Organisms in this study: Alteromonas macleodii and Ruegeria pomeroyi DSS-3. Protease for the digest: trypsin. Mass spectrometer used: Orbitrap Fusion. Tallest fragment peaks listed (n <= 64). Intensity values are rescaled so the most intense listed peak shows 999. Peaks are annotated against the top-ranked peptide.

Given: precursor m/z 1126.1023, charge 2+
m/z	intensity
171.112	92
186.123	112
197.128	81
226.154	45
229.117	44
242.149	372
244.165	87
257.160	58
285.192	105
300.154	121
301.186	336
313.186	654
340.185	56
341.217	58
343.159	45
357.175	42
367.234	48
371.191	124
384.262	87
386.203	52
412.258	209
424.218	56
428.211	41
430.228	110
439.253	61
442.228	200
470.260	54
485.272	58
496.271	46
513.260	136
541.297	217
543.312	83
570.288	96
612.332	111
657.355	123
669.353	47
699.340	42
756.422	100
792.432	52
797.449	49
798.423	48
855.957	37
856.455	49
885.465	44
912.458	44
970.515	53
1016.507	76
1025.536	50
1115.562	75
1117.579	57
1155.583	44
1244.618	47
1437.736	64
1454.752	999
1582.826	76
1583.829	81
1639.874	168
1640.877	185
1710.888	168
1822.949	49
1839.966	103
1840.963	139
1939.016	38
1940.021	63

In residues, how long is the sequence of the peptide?
Number of residues: 22.

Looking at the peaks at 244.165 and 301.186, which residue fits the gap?
The interval measures 57.021 and matches glycine (G), residue mass 57.021.

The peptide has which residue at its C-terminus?
Lysine (K)

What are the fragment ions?
y2 244.165
y3 301.186
y4 430.228
y5 543.312
y6 657.355
y7 756.422
y8 885.465
y9 1016.507
y11 1244.618
y13 1454.752
y15 1639.874
y16^2 855.957
y18 1939.016
b3 242.149
b4 313.186
b5 412.258
b6 541.297
b7 612.332
b8 669.353
b9 797.449
y2-H2O 226.154
y13-NH3 1437.736
a4 285.192
a5 384.262
parent-NH3^2 1117.579
internal AV 171.112
internal GK 186.123
internal VE 229.117
internal AGK 257.160
internal AVE 300.154
internal PLE 340.185
internal AVAV 341.217
internal EVN 343.159
internal NLE 357.175
internal AVEA 371.191
internal EAGK 386.203
internal PLEV 439.253
internal PLEVME 699.340
y16^2 13C 856.455
y15 13C 1640.877
y18 13C 1940.021

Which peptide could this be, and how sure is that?
* AAVAVEAGKPLEVMEVNLEGPK [secure, 99%]

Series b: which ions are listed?
b3, b4, b5, b6, b7, b8 and b9.

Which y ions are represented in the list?
y2, y3, y4, y5, y6, y7, y8, y9, y11, y13, y15, y16 and y18.

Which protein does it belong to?
S-(hydroxymethyl)glutathione dehydrogenase (SPO3850, Q5LLS1, Ruegeria pomeroyi), residues 5 to 26 (shared; other genes: 1).

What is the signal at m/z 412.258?
It is b5 at m/z 412.258: the first 5 residues (AAVAV), charge 1+.